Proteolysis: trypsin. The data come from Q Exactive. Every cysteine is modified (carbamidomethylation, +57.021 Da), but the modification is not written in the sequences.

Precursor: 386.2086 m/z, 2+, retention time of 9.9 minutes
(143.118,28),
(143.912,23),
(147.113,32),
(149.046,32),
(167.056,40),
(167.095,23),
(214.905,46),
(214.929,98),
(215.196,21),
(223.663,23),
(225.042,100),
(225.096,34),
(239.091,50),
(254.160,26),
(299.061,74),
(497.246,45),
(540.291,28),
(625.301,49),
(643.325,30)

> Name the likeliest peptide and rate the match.
#1 RPENAGK [probable]

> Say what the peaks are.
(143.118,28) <unassigned>,
(143.912,23) <unassigned>,
(147.113,32) <y1>,
(149.046,32) <unassigned>,
(167.056,40) <unassigned>,
(167.095,23) <unassigned>,
(214.905,46) <unassigned>,
(214.929,98) <unassigned>,
(215.196,21) <unassigned>,
(223.663,23) <unassigned>,
(225.042,100) <unassigned>,
(225.096,34) <unassigned>,
(239.091,50) <unassigned>,
(254.160,26) <b2>,
(299.061,74) <unassigned>,
(497.246,45) <b4>,
(540.291,28) <unassigned>,
(625.301,49) <b6>,
(643.325,30) <unassigned>

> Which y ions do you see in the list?
y1.

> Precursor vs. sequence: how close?
The expected m/z is 386.2090, making the error -1.1 ppm.

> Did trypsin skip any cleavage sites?
No, none.

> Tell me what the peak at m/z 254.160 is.
At m/z 254.160 the ion is b2, which denotes the first 2 residues (RP), charge 1+.